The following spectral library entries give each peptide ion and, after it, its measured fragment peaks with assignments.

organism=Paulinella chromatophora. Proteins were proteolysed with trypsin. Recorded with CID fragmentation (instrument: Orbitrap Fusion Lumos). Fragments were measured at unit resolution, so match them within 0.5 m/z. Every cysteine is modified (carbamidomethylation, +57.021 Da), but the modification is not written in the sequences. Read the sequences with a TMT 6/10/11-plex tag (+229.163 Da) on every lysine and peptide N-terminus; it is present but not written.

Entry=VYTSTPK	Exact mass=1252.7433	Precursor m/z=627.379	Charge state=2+
|mass|rel_int|Ion|
|---:|---:|---:|
|230.2|48||
|301.3|23|a1|
|329.3|54|b1|
|376.3|12|y1|
|447.3|5||
|473.3|69|y2|
|474.3|11||
|475.8|19||
|492.3|29|b2|
|493.2|5|b2 iso1|
|549.2|5||
|574.6|20|y3|
|593.3|25|b3|
|594.3|8|b3 iso1|
|595.5|100||
|605.5|51||
|609.3|6||
|612.2|5||
|612.8|8||
|618.5|44|precursor-H2O++|
|621.2|7||
|661.4|23|y4|
|662.4|11||
|680.4|13|b4|
|737.3|5||
|753.6|6||
|762.4|35|y5|
|763.4|21||
|781.5|31|b5|
|782.5|8|b5 iso1|
|925.5|84|y6|
|926.5|30|y6 iso1|
|1024.6|18||
|1081.5|5||
|1095.5|16||
|1096.6|21||
|1097.7|7||
|1098.5|22||
|1099.6|42||
|1100.6|9||
Estimated confidence: 0.99

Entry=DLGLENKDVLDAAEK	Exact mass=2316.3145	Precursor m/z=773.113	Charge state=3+
|mass|rel_int|Ion|
|---:|---:|---:|
|345.2|15|b1|
|376.3|16|y1|
|515.3|11|b3|
|601.7|16|y12+++|
|629.1|14||
|636.0|12||
|637.2|11||
|645.8|11||
|647.5|76|y4|
|648.4|18|y4 iso1|
|672.4|100|b8++|
|673.2|46||
|680.5|10||
|722.0|27|b9++|
|722.5|12||
|728.8|19||
|741.4|12||
|746.7|14||
|757.2|33|b5|
|758.6|46||
|762.2|18|y5|
|764.5|33||
|793.1|29||
|835.9|49|b11++|
|836.5|55||
|836.9|13||
|845.6|10|y11++|
|871.6|35|b12++|
|875.3|19|y6|
|875.8|14||
|927.9|11||
|930.9|11|y13++|
|964.6|10||
|974.4|22|y7|
|975.4|16|y7 iso1|
|981.1|10||
|987.1|35|y14++|
|1080.3|43||
|1082.2|38||
|1083.0|18||
Estimated confidence: 0.99

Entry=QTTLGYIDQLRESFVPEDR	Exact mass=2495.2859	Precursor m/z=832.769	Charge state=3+
|mass|rel_int|Ion|
|---:|---:|---:|
|290.2|28|y2|
|358.2|8|b1|
|499.3|10||
|516.2|24|y4|
|560.2|6|b3|
|673.3|10|b4|
|679.7|28||
|688.3|44|y11++|
|688.9|49||
|689.6|9||
|818.0|6||
|818.8|11||
|824.8|11|b12++|
|849.3|9|y7|
|893.4|13|b6|
|913.0|10||
|933.0|8|b14-NH3++ or b14-H2O++|
|941.8|36|b14++|
|977.2|6||
|978.4|7|y8|
|991.4|71|b15++|
|1006.5|9|b7|
|1019.8|7|y17++|
|1070.0|17|y18++|
|1070.7|22||
|1086.7|9||
|1090.3|10||
|1103.9|26|b17++|
|1104.5|65||
|1105.0|27||
|1106.0|9||
|1121.5|55|b8|
|1122.6|34|b8 iso1|
|1123.7|7||
|1153.2|12||
|1161.4|27|b18++|
|1162.3|100||
|1170.5|61||
|1171.6|12||
|1202.4|8||
Estimated confidence: 0.99

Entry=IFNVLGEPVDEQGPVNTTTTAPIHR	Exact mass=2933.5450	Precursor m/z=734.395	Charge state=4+
|mass|rel_int|Ion|
|---:|---:|---:|
|352.3|3||
|408.8|6||
|409.4|2||
|437.5|10|b6++|
|441.2|2||
|501.9|7||
|522.3|2|y4|
|569.2|3||
|600.1|2||
|604.3|6|b3|
|639.3|3||
|645.2|91|y18+++|
|654.4|3|y12++|
|683.1|18|y13++|
|688.1|4||
|703.4|24|b4|
|704.4|7|b4 iso1|
|707.2|8|y20+++|
|747.3|3||
|811.7|7||
|814.4|2||
|815.2|2||
|816.4|15|b5|
|817.4|7|b5 iso1|
|869.0|8|y16++|
|869.6|6||
|873.5|6|b6|
|874.5|2|b6 iso1|
|918.7|5|y17++|
|958.4|3||
|967.3|100|y18++|
|969.2|6||
|1002.5|31|b7|
|1003.6|13|b7 iso1|
|1004.5|3||
|1031.4|2||
|1032.0|2|y19++|
|1051.5|4||
|1060.0|15|y20++|
|1060.9|22||
Estimated confidence: 0.99